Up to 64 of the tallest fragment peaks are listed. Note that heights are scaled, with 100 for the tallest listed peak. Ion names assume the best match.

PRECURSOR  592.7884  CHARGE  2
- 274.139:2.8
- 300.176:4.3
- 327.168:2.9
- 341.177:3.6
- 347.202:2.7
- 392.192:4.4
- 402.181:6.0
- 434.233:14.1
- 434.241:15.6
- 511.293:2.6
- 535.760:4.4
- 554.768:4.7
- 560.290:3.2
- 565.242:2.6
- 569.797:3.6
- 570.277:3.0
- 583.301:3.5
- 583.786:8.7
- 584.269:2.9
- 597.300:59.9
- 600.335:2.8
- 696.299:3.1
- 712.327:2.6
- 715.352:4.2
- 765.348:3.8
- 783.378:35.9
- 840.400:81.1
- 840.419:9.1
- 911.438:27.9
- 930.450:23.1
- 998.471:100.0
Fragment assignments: {"347.202": "y(3)", "434.233": "y(4)", "597.300": "y(5)", "783.378": "y(6)", "392.192": "y(6)^2", "840.400": "y(7)", "911.438": "y(8)", "998.471": "y(9)", "274.139": "b(3)", "327.168": "b(4)-H2O", "583.786": "precursor-H2O^2", "584.269": "precursor-NH3^2"}
Proposed peptides: {"SVSAGWYSTAR": 0.99}
Chemical formula: C52H77N15O17 | Precursor mass error: +0.1 ppm | Cleavages seen: 7 of 10 | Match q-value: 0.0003

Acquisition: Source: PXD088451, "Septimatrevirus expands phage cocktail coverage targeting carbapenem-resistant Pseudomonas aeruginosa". Proteins extracted in SDT buffer at 95°C, FASP digestion with trypsin, peptides extracted with formic acid/acetonitrile into PEG-preloaded vials; nanoLC (RSLC, 2-column, 108 min) DDA on timsTOF HT. Cleaved with trypsin. Instrument = timsTOF HT.